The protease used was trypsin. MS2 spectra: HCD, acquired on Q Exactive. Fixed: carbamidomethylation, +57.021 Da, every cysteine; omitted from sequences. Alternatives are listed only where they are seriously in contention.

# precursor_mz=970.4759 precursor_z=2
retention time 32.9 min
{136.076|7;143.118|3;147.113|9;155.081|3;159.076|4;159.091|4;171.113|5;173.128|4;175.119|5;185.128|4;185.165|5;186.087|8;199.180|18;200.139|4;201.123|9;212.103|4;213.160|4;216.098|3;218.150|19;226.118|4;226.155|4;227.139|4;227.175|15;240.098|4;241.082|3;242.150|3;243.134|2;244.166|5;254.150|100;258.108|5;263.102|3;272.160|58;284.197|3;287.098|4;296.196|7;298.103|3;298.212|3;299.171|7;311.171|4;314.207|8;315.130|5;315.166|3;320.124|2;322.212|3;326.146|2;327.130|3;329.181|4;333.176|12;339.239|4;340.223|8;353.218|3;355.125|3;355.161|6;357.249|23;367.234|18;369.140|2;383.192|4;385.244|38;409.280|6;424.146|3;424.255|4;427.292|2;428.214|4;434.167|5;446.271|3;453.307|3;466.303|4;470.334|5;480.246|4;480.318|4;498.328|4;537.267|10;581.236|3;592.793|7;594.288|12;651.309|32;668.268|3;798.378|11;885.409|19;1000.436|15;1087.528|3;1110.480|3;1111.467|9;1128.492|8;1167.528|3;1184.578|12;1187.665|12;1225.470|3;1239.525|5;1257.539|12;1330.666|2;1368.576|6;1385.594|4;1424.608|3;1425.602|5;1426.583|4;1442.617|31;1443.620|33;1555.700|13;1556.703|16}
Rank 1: ASIILGQEQDSFGGGFDAK - 0.99
Error: +2.5 ppm; Share of listed intensity explained: 77%; Backbone bonds with an ion: 17 of 18; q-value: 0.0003; Neutral mass: 1938.937 Da; Stretches of unproven order: A1-S2
Ion assignments: b(3)-18 = 254.150, b(3) = 272.160, b(4) = 385.244, y(14) isotope = 1443.620, y(7) = 651.309, y(14) = 1442.617, a(4) = 357.249, y(9) = 885.409, y(2) = 218.150, II-28 internal = 199.180, b(4)-18 = 367.234, y(15) isotope = 1556.703, II internal = 227.175, y(10) = 1000.436, y(15) = 1555.700, y(6) = 594.288, y(12) = 1257.539, y(3) = 333.176, y(8) = 798.378, y(5) = 537.267, y(11)-17 = 1111.467, y(1) = 147.113, y(2)-17 = 201.123, SII internal = 314.207, y(11) = 1128.492, GQ internal = 186.087, SII-18 internal = 296.196, LGQ internal = 299.171, y(13)-17 = 1368.576, QE internal = 258.108, a(5) = 470.334, a(3) = 244.166, GQE internal = 315.130, LG internal = 171.113, y(12)-18 = 1239.525, y(14)-17 = 1425.602, QE-18 internal = 240.098, b(2) = 159.076, y(2)-18 = 200.139, y(4) = 480.246, y(13) = 1385.594, b(5)-18 = 480.318, b(5) = 498.328, LGQE internal = 428.214, y(3)-18 = 315.166, y(14)-18 = 1424.608, ILG internal = 284.197, LG-28 internal = 143.118, y(11)-18 = 1110.480, FD internal = 263.102, SIIL internal = 427.292, GFD internal = 320.124